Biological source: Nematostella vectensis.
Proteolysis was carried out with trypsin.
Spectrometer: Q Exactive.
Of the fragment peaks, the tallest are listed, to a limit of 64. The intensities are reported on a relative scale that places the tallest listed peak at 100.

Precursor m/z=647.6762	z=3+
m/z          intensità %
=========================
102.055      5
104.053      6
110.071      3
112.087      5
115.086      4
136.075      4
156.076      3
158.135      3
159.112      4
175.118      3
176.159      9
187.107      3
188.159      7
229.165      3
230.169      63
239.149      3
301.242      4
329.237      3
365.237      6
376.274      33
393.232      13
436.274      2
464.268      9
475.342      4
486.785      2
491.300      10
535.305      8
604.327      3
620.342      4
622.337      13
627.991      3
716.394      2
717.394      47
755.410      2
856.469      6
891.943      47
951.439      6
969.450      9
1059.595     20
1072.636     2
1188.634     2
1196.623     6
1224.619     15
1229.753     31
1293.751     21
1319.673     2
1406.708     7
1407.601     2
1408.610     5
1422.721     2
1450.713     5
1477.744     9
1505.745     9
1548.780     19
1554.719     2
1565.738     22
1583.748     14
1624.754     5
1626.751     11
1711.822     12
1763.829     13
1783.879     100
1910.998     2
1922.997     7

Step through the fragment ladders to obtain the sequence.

The neutral mass is 1940.007 Da for the 3+ precursor at m/z 647.6762.

y ions, from the C-terminus, starting at water plus a proton (19.018):
y1 376.274: +357.256 = K(+229.16)
y2 491.300: +115.026 = D
y3 620.342: +129.042 = E
y4 717.394: +97.052 = P
y? 1059.595: +342.201 = a stretch of undetermined residues
y? 1188.634: +129.039 = E
y? 1319.673: +131.039 = M
y? 1406.708: +87.035 = S
y? 1477.744: +71.036 = A
y? 1548.780: +71.036 = A
From the last y ion up to MH+: 392.23 = Y with the terminal +229.16

Take a proton (1.007) as the start and read the b series from the N-terminus:
b1 393.232: +392.225 = Y with the terminal +229.16
b2 464.268: +71.036 = A
b3 535.305: +71.037 = A
b4 622.337: +87.032 = S
b? 969.450: +347.113 = a stretch of undetermined residues
b? 1224.619: +255.169 = maybe R + V; order not shown
b? 1450.713: +226.094 = maybe E + P; order not shown
b? 1565.738: +115.025 = D
(MH+ - H2O) less the final b ion: 357.27 = K(+229.16)

Joining the ladders at b 969.450 and y 1059.595: 87.02 = S

Sequence with mass gaps: [TMT6plex]-YAASMES{255.169}PEDK[TMT6plex].

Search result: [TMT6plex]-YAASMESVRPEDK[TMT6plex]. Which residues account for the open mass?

255.169 Da is VR, whose residues add up to 255.170.
The peptide's calculated mass is 1940.008 Da.

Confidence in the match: 99%
Assignments:
  376.27 y1 +K[TMT6plex]
  491.30 y2 +D
  620.34 y3 +E
  717.39 y4 +P
  486.79 y6^2 +VR
  1059.60 y7 +S
  1188.63 y8 +E
  1319.67 y9 +M
  1406.71 y10 +S
  1477.74 y11 +A
  1548.78 y12 +A
  393.23 b1 +[TMT6plex]-Y
  464.27 b2 +A
  535.31 b3 +A
  622.34 b4 +S
  969.45 b7 +MES
  1224.62 b9 +VR
  1450.71 b11 +PE
  1565.74 b12 +D
  856.47 y5-17
  604.33 b4-18
  951.44 b7-18
  365.24 a1
  436.27 a2
  1196.62 a9
  1422.72 a11
  102.06 imm. E
  104.05 imm. M
  112.09 imm. R-17
  136.08 imm. Y
  230.17 whole tag